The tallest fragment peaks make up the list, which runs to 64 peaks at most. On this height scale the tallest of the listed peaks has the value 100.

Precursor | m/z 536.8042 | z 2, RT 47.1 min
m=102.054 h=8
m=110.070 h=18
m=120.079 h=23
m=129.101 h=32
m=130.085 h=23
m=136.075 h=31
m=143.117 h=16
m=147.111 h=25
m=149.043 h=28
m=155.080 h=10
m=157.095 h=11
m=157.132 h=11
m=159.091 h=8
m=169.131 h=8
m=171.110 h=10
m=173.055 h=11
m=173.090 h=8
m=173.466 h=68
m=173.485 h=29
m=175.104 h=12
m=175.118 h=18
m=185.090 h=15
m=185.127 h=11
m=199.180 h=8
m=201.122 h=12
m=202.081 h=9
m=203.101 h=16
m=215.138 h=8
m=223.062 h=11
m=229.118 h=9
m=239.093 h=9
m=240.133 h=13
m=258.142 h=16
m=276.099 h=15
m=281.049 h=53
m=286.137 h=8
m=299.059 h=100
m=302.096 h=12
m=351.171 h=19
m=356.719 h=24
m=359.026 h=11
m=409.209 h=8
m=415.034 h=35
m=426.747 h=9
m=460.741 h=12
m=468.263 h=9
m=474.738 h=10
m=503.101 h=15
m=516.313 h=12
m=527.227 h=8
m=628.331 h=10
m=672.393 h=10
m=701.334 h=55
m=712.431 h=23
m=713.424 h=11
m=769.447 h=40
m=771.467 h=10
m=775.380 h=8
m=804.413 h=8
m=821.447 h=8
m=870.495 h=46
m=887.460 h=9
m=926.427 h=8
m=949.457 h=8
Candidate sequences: {"TTTGPVELVR": "99%"}
Modified residues: none | Precursor error: +1.3 ppm | Share of listed intensity explained: 20% | Bonds covered: 5 of 9 | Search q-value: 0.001 | Source protein: Calpain-9 (H4Q32_013412, A0ABQ8M0N7) | Protein positions: 200-209 | Taxon: Labeo rohita | Precursor neutral mass: 1071.594 Da | Order not fixed by the main ion series: P5-V6, E7-V9
Assigned peaks: y8+ at 870.495, y7+ at 769.447, y6++ at 356.719, y6+ at 712.431, y1+ at 175.118, b2+ at 203.101, b2-H2O+ at 185.090, y4+ at 516.313, a2+ at 175.104, y8-H2O++ at 426.747, b3-H2O+ at 286.137, immonium E at 102.054

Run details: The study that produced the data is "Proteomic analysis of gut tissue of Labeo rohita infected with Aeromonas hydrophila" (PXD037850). organism=Labeo rohita. Experimental condition: material: intestine tissue; treatment: vehicle (PBS injection); time: 48 hours post infection. Peptides were generated by digestion with trypsin. Fragmentation: HCD; instrument: Orbitrap Fusion.